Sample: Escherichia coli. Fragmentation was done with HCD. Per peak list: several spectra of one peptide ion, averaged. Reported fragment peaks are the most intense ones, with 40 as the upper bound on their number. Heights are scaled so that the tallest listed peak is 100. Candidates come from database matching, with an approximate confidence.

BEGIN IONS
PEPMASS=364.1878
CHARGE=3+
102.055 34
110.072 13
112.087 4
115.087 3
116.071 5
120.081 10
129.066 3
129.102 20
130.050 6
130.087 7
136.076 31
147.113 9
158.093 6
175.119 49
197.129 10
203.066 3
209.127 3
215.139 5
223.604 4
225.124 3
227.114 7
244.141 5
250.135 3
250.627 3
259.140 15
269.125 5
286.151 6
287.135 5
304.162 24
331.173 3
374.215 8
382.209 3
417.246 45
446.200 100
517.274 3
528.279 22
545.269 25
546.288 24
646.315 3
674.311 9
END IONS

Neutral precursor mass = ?
1089.542 Da, where the mass equals 3 times (m/z − 1.00728).

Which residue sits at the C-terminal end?
Arginine [R].

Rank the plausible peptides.
SRSDVELER
Est. probability: 0.99

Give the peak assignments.
imm(E) 102.055; imm(R-NH3) 112.087; y1-NH3 158.093; y1 175.119; internal SD 203.066; y3++ 209.127; b4++ 223.604; b2-NH3 227.114; b2 244.141; y2-H2O 286.151; y2-NH3 287.135; y2 304.162; b3 331.173; y3 417.246; b4 446.200; a5 517.274; y4-H2O 528.279; b5 545.269; y4 546.288; a6 646.315; b6 674.311